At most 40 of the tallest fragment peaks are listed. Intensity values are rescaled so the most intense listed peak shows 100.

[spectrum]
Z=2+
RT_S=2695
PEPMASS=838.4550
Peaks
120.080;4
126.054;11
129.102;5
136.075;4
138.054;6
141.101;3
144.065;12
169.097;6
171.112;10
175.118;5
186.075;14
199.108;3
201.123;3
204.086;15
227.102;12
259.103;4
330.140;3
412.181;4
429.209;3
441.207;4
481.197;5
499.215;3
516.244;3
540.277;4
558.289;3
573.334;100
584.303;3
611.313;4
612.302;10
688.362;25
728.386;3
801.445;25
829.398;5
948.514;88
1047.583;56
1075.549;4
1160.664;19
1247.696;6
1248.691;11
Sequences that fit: {"VASGNSLVFIDPTSLR": "99%"}
Chemical formula: C74H122N20O24
Calculated mass: 1674.8941 Da
Precursor mass error: +0.8 ppm
Explained intensity: 75%
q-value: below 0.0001
Protein match: HECT-type E3 ubiquitin transferase (NEZAVI_LOCUS8442, A0A9P0MIR2)
Position in protein: 1709-1724
Marked peaks: 573.33: y5 | 948.51: y8 | 1047.58: y9 | 801.45: y7 | 688.36: y6 | 1160.66: y10 | 612.30: b7-NH3 | 171.11: b2 | 1247.70: y11 | 175.12: y1 | 120.08: imm. F | 412.18: b5-NH3 | 259.10: int(SGN) | 611.31: b7-H2O | 330.14: int(ASGN) | 499.22: b6-NH3 | 201.12: int(SL) | 728.39: b8 | 516.24: b6 | 199.11: int(PT) | 429.21: b5

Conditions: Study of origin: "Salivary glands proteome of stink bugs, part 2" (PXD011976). Species of origin: Nezara viridula. Sample details: material: salivary glands; sex and stage: mature female; extract: soluble protein extract, trypsin digest. The protease here was trypsin. Instrument for these spectra: Q Exactive Plus.